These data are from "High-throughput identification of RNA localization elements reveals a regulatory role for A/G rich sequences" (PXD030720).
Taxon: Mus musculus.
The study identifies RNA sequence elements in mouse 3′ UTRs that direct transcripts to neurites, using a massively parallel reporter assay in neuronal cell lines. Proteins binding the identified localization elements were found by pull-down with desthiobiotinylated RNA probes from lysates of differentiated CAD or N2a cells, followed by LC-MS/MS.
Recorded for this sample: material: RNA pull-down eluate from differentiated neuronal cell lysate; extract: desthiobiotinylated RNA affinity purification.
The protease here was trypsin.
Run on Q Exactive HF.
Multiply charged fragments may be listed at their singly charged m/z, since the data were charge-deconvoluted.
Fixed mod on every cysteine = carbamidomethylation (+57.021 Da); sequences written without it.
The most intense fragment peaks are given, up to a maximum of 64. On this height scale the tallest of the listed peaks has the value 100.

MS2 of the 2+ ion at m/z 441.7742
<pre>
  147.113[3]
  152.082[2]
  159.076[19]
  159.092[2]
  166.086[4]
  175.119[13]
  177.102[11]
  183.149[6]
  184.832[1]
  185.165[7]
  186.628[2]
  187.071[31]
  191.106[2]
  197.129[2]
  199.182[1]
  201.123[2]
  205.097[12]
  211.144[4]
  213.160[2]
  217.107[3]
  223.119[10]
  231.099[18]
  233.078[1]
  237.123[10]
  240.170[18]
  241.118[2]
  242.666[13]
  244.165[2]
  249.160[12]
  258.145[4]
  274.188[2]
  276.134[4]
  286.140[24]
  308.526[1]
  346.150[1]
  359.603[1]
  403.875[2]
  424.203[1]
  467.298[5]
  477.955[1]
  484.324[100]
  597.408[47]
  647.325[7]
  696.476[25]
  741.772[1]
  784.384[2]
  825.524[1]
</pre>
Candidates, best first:
1. DAVLPLVR, probability 99%
Modified residues: none
Formula: C40H71N11O11
Error: +0.4 ppm
Intensity explained: 68%
Bond coverage: 5 of 7
Residues whose order the peaks leave open: D1-A2, P5-L6
Assignments: 175.12 [y1 +R]; 274.19 [y2 +V]; 484.32 [y4 +PL]; 242.67 [y4^2+]; 597.41 [y5 +L]; 696.48 [y6 +V]; 187.07 [b2 +DA]; 286.14 [b3 +V]; 467.30 [y4-NH3]; 159.08 [a2]; 258.15 [a3]; 183.15 [int. LP-CO]; 185.17 [int. VL-CO]; 211.14 [int. LP]; 213.16 [int. VL]